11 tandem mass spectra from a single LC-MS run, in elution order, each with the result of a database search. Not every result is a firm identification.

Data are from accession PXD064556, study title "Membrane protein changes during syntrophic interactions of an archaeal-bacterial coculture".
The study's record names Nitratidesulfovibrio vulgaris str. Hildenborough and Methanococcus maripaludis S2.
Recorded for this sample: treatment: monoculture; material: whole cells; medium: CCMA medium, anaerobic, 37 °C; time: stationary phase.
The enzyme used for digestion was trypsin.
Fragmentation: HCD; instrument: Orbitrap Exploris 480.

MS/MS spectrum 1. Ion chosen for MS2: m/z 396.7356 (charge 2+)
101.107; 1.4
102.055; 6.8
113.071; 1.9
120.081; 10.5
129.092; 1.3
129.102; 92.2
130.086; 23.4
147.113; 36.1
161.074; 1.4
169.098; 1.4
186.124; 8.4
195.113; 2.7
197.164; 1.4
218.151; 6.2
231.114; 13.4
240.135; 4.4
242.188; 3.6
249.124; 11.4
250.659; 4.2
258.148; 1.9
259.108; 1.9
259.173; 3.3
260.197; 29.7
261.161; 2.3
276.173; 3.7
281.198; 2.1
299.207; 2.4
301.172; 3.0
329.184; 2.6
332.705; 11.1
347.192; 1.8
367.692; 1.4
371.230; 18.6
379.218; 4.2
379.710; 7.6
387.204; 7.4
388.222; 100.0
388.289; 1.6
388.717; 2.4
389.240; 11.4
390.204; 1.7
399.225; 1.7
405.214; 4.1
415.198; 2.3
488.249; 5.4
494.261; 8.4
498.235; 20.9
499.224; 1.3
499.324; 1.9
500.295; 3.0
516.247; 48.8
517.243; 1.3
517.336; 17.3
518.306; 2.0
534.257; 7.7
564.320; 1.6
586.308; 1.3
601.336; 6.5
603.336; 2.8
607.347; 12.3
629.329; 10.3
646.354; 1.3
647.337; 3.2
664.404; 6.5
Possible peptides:
1. GKIFEAK (prob. 75%)
Precursor neutral mass: 791.457 Da
Ion assignments:
101.107  Imm-K
102.055  Imm-E
120.081  Imm-F
129.102  y1-18
130.086  y1-17
147.113  y1
169.098  b2-17
186.124  b2
218.151  y2
281.198  b3-18
299.207  b3
329.184  y3-18
347.192  y3
388.222  precursor-17^2
390.204  int(IFE)
494.261  y4
607.347  y5
629.329  b6-17
646.354  b6

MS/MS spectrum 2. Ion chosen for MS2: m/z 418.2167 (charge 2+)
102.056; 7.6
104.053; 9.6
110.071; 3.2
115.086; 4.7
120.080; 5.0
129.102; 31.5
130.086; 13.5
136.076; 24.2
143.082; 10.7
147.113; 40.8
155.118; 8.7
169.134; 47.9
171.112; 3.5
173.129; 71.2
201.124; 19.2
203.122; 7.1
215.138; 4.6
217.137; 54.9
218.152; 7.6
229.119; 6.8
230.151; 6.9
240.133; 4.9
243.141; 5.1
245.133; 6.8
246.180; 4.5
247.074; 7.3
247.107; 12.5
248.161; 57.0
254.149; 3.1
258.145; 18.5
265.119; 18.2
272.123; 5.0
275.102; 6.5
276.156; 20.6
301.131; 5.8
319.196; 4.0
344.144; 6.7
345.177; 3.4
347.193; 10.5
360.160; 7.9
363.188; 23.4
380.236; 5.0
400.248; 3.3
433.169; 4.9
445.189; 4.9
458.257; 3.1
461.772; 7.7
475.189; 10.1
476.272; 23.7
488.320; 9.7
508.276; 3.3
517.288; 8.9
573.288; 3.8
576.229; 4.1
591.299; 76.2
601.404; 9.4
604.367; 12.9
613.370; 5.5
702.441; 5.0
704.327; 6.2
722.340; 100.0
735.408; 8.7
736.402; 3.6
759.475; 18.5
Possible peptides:
1. IMDIDTK (prob. 98%)
Mods: none; Chemical formula: C35H62N8O13S; Theoretical neutral mass: 834.4157 Da; Mass error: +3.8 ppm; Share of listed intensity explained: 54%; Precursor neutral mass: 834.419 Da
Ion assignments:
104.053  Imm-M
129.102  y1-18
130.086  y1-17
147.113  y1
201.124  int(DI-28)
217.137  a2
229.119  int(DI)
230.151  y2-18
245.133  b2
247.074  int(MD)
248.161  y2
344.144  int(DID)
345.177  y3-18
360.160  b3
363.188  y3
458.257  y4-18
475.189  int(MDID)
476.272  y4
573.288  y5-18
591.299  y5
704.327  y6-18
722.340  y6

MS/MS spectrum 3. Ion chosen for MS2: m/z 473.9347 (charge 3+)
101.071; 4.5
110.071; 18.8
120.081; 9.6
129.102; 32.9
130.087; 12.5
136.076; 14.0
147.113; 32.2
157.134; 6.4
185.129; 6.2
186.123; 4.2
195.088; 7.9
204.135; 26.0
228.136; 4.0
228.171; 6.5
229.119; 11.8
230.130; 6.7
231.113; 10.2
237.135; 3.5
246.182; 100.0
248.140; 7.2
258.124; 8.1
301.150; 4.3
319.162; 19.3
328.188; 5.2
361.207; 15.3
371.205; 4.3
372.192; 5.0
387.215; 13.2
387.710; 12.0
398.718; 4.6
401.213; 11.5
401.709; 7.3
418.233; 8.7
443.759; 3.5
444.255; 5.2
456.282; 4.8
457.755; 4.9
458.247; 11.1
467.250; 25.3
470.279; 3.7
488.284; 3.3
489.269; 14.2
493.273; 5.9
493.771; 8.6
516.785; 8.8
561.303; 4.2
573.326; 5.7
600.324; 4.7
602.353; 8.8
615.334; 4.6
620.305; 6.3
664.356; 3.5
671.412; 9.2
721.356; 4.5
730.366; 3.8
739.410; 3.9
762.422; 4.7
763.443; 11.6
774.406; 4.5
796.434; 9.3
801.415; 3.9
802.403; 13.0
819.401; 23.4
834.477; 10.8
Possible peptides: no confident match
Precursor neutral mass: 1418.782 Da

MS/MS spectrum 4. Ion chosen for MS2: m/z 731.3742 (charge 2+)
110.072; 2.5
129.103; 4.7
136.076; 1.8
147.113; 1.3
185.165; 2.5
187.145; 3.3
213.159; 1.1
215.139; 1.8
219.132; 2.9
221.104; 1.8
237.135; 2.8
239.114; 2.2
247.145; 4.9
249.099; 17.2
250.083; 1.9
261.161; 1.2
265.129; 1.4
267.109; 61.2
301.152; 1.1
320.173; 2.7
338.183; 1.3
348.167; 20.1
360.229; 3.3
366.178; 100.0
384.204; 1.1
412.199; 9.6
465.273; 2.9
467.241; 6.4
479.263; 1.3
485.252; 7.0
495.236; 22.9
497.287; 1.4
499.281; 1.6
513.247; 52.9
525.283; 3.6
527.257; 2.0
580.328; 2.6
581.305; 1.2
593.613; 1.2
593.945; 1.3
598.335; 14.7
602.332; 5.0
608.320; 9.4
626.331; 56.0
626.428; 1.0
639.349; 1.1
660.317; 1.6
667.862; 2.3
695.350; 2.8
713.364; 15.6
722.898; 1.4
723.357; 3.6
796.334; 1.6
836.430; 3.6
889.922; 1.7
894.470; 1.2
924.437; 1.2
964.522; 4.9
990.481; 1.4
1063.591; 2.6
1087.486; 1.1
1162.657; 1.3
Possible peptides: none found
Precursor neutral mass: 1460.734 Da
Seems to contain ions of: KGDVVKIENAFSR [z=2] - b3 301.152, y7 836.430, y8 964.522, y9 1063.591, y10 1162.657

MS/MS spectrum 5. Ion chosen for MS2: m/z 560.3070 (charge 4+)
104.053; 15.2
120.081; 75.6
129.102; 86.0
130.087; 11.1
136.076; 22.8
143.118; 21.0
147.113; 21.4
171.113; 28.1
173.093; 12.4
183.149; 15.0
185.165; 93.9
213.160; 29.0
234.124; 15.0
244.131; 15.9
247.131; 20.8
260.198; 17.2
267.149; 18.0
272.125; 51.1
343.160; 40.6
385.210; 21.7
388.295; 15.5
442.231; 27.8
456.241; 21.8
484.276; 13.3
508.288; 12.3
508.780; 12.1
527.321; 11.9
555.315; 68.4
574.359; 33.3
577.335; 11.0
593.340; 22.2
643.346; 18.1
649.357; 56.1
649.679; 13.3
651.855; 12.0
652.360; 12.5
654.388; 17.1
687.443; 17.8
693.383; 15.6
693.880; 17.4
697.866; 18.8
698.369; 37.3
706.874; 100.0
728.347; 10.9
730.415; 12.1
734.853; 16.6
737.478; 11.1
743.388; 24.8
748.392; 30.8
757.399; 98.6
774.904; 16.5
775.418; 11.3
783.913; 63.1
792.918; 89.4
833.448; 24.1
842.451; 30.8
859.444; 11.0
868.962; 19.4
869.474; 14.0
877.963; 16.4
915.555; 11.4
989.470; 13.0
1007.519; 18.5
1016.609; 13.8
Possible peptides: unassigned
Precursor neutral mass: 2237.199 Da

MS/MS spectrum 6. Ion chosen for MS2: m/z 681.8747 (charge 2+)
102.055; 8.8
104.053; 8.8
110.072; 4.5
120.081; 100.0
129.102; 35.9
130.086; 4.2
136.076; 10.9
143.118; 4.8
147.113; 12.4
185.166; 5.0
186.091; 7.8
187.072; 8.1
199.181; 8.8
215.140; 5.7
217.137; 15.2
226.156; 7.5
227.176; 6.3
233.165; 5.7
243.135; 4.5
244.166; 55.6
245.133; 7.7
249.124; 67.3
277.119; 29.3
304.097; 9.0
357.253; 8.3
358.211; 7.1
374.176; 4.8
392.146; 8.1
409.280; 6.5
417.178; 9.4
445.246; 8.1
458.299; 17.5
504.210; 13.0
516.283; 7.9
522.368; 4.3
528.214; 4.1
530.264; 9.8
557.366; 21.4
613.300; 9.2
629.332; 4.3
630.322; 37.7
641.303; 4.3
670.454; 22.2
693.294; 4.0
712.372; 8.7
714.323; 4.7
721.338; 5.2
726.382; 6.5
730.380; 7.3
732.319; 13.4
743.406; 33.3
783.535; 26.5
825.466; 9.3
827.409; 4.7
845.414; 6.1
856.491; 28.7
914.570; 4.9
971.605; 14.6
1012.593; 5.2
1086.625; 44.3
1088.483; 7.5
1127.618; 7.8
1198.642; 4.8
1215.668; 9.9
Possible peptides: no confident match
Precursor neutral mass: 1361.735 Da
Seems to contain ions of: MLETAGEIADGVLINASNPK [z=3] - y1 147.113, y2 244.166, b2 245.133, y3 358.211, b3 374.176, y6 630.322, b7 732.319, y7 743.406, y8 856.491, y12 1198.642

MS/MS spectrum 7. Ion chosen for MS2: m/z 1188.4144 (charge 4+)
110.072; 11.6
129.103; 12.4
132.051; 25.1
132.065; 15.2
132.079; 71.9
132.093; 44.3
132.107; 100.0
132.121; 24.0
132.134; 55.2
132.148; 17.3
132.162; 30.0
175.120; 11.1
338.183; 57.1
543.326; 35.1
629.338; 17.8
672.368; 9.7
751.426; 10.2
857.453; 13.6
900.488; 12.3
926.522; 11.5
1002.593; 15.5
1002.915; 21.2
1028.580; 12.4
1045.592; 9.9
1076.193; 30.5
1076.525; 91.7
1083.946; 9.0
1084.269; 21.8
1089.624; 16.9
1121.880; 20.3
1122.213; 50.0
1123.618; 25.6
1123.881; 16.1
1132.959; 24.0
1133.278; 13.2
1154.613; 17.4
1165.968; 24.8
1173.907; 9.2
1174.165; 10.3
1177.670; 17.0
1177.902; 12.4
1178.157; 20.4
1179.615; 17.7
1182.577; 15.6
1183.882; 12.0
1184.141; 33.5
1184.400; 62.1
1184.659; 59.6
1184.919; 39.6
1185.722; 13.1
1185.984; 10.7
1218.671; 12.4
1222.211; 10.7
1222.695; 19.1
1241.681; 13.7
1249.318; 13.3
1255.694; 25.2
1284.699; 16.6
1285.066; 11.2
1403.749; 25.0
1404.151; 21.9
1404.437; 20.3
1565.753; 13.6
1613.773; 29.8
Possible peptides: no reliable match
Precursor neutral mass: 4749.628 Da

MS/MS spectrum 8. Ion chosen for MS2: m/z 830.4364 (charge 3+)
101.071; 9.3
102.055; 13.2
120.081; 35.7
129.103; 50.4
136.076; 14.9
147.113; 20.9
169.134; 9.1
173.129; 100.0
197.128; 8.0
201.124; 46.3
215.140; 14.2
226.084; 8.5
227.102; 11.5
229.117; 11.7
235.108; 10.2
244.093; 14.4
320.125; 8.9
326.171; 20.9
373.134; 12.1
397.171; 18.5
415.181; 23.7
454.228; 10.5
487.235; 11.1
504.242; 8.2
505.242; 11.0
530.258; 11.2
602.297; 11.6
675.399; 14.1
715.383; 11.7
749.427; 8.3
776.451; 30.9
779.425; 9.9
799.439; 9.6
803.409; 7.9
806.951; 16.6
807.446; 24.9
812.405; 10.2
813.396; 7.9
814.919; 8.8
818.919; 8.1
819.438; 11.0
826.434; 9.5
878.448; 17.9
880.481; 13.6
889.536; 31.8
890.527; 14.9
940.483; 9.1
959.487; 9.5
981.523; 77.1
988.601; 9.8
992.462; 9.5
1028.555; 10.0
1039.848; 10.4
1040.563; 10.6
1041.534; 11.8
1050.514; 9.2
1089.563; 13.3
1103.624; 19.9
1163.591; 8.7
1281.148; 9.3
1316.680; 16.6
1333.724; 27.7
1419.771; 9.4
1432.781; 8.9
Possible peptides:
1. EGLDIPEVGFVGILDADKEGFLR (prob. 90%)
Mods: none; Chemical formula: C113H177N27O36; Theoretical neutral mass: 2488.2850 Da; Mass error: +1.0 ppm; Share of listed intensity explained: 26%; Precursor neutral mass: 2488.287 Da
Ion assignments:
102.055  a1
120.081  Imm-F
326.171  int(DIP)
397.171  b4-18
415.181  b4
530.258  int(PEVGF)
749.427  y6
981.523  y18^2
1050.514  y9
1163.591  y10
1316.680  y12-17
1333.724  y12
1432.781  y13

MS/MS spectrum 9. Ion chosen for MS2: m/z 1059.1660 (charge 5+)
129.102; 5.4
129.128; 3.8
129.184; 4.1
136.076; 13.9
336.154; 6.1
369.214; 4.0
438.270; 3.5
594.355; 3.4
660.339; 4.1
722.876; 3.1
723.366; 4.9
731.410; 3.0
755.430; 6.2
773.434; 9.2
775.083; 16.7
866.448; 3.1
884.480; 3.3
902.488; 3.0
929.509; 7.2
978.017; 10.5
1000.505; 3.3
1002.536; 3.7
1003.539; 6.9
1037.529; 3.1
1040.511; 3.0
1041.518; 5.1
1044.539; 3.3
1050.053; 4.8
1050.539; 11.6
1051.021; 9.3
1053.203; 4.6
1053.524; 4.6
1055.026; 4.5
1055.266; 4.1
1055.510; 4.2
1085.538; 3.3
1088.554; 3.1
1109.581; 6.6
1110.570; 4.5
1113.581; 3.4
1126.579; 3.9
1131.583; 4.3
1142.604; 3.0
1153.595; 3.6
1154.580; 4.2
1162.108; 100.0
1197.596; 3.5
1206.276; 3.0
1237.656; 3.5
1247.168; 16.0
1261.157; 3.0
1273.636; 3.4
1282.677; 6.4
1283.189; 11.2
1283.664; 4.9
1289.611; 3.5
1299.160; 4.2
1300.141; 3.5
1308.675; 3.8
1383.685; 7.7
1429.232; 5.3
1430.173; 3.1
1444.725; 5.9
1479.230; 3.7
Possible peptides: unknown
Precursor neutral mass: 5290.794 Da

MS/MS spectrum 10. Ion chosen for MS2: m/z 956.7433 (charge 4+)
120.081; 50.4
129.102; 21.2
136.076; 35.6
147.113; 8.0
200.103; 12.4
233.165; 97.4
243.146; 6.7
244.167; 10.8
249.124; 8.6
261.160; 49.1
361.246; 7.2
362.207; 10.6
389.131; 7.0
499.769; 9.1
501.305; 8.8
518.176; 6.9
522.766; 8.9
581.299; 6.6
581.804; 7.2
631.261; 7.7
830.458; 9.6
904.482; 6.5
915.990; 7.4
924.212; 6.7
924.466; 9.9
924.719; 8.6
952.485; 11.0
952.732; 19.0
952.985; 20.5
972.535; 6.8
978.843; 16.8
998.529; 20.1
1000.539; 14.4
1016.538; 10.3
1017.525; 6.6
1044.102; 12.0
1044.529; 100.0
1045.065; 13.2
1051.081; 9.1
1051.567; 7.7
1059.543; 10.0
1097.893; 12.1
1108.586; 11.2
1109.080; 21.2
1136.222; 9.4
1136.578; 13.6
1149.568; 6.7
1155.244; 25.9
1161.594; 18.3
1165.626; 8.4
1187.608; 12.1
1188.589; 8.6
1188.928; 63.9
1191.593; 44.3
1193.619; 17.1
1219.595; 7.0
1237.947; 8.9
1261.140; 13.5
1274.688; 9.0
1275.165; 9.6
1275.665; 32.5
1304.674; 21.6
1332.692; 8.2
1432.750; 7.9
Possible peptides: no confident match
Precursor neutral mass: 3822.944 Da

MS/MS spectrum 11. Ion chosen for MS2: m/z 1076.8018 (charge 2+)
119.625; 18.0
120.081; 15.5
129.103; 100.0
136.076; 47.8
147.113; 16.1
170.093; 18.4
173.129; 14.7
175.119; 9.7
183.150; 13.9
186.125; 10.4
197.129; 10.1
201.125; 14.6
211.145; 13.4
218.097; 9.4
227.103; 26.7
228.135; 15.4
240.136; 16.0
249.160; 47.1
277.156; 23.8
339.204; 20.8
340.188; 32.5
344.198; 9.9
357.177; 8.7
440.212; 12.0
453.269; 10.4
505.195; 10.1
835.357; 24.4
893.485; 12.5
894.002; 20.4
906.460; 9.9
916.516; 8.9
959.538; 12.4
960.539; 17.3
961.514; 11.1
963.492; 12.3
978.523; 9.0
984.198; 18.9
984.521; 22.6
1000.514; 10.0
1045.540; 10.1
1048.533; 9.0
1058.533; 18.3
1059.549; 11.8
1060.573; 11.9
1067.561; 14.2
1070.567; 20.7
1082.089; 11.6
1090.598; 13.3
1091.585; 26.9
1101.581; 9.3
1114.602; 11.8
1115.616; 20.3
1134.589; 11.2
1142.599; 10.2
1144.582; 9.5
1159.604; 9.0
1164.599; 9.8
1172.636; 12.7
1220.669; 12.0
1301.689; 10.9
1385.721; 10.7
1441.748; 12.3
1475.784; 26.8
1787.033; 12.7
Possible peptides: not identified
Precursor neutral mass: 2151.589 Da